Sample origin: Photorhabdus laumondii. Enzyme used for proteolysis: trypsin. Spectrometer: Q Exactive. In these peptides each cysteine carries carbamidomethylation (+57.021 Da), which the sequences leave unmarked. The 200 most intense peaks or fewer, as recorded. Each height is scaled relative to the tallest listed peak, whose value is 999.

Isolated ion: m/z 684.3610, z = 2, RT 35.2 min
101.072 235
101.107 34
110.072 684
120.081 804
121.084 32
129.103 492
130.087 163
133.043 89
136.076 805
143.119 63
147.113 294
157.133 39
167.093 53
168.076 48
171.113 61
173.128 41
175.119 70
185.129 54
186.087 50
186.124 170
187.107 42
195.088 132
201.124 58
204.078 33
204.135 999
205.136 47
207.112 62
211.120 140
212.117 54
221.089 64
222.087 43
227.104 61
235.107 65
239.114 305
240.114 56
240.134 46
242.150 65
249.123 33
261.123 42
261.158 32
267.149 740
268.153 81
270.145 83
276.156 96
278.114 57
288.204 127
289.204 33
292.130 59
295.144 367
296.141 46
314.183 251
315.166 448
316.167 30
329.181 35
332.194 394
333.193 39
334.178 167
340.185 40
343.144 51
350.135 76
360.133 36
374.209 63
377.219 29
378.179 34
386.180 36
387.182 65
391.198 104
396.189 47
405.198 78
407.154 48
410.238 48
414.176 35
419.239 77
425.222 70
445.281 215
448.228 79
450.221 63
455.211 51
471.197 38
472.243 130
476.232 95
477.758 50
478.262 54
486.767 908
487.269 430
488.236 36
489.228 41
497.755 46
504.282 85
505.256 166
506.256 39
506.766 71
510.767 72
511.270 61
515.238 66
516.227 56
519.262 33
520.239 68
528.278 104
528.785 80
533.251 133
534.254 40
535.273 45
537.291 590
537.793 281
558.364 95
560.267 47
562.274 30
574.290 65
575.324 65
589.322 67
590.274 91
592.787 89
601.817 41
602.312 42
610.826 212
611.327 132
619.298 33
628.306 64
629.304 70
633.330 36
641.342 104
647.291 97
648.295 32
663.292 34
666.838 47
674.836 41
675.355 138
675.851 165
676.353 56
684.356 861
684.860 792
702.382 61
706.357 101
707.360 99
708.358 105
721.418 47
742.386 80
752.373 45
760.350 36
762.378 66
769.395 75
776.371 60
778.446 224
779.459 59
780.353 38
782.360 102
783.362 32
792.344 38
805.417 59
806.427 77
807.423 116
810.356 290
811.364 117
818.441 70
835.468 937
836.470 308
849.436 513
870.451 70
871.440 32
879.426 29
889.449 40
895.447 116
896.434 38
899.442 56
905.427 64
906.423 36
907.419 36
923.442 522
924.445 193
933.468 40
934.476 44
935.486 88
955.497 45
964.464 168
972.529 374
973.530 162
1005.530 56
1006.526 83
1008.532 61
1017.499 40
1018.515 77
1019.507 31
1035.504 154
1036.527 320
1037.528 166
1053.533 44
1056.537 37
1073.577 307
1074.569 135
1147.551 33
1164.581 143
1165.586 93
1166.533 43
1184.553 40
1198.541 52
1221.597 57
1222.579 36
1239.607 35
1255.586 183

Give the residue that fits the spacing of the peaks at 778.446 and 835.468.
The peaks are 57.022 apart, matching glycine (G) with residue mass 57.021.

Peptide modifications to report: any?
No, none to report.

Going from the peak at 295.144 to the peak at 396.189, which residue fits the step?
The observed gap, 101.045, agrees with the residue mass of threonine (T), 101.048.

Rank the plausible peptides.
#1 FFTHGGYLLQGK [near certain]

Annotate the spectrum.
101.072: Q immonium
101.107: K immonium
110.072: H immonium
120.081: F immonium
121.084: F immonium iso1
129.103: y1-18
130.087: y1-17
136.076: Y immonium
147.113: y1
167.093: int. HG-28
186.087: int. QG
186.124: y2-18
187.107: y2-17
195.088: int. HG
204.135: y2
205.136: y2 iso1
211.120: int. TH-28
221.089: int. GY
239.114: int. TH
240.114: int. TH iso1
242.150: int. LQ
249.123: int. FT
267.149: a2
268.153: a2 iso1
278.114: int. GGY
295.144: b2
296.141: int. THG
314.183: y3-18
315.166: y3-17
316.167: y3-17 iso1
332.194: y3
333.193: y3 iso1
334.178: int. GYL
378.179: b3-18
386.180: int. FTH
391.198: int. GGYL
396.189: b3
445.281: y4
486.767: y9^2+
487.269: y9^2+ iso1
505.256: a4
506.256: a4 iso1
515.238: b4-18
533.251: b4
534.254: b4 iso1
537.291: y10^2+
537.793: y10^2+ iso1
558.364: y5
562.274: a5
590.274: b5
601.817: y11-18^2+
602.312: y11-18^2+ iso1
610.826: y11^2+
611.327: y11^2+ iso1
619.298: a6
647.291: b6
648.295: b6 iso1
675.355: precursor-18^2+
675.851: precursor-17^2+
676.353: precursor-17^2+ iso1
684.356: precursor^2+
684.860: precursor^2+ iso1
778.446: y7
779.459: y7 iso1
782.360: a7
783.362: a7 iso1
792.344: b7-18
810.356: b7
811.364: b7 iso1
818.441: y8-17
835.468: y8
836.470: y8 iso1
895.447: a8
905.427: b8-18
906.423: b8-18 iso1
907.419: b8-18 iso2
923.442: b8
924.445: b8 iso1
955.497: y9-17
972.529: y9
973.530: y9 iso1
1008.532: a9
1018.515: b9-18
1019.507: b9-18 iso1
1036.527: b9
1037.528: b9 iso1
1073.577: y10
1074.569: y10 iso1
1147.551: b10-17
1164.581: b10
1165.586: b10 iso1
1221.597: b11

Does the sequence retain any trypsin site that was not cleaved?
There are none.

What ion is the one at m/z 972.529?
The ion y9 gives the peak at m/z 972.529; it corresponds to the last 9 residues (HGGYLLQGK), charge 1+.